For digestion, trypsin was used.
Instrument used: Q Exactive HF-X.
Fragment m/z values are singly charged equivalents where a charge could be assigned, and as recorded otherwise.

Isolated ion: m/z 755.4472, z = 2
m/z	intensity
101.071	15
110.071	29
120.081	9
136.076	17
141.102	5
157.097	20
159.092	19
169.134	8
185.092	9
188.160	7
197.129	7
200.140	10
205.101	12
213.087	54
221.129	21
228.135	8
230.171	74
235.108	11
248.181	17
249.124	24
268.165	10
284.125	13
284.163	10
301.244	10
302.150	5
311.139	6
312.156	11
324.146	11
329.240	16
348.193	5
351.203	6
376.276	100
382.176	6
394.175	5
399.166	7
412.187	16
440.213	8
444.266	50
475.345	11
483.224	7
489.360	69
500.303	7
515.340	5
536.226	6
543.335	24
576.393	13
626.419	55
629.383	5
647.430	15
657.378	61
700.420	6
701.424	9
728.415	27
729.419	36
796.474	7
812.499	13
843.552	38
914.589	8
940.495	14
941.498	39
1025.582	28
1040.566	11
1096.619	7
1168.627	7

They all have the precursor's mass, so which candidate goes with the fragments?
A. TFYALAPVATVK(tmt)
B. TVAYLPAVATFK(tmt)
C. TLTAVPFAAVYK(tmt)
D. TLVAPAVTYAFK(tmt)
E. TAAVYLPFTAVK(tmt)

A

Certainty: 99%
Identified fragments: Imm-F at 120.081 | Imm-Y at 136.076 | a_2 at 221.129 | intact tag at 230.171 | b_2 at 249.124 | internal APV at 268.165 | internal YAL at 348.193 | y_1 at 376.276 | internal FYA at 382.176 | b_3-H2O at 394.175 | b_3 at 412.187 | y_2 at 475.345 | b_4 at 483.224 | y_3 at 576.393 | y_4 at 647.430 | y_6 at 843.552 | y_7 at 914.589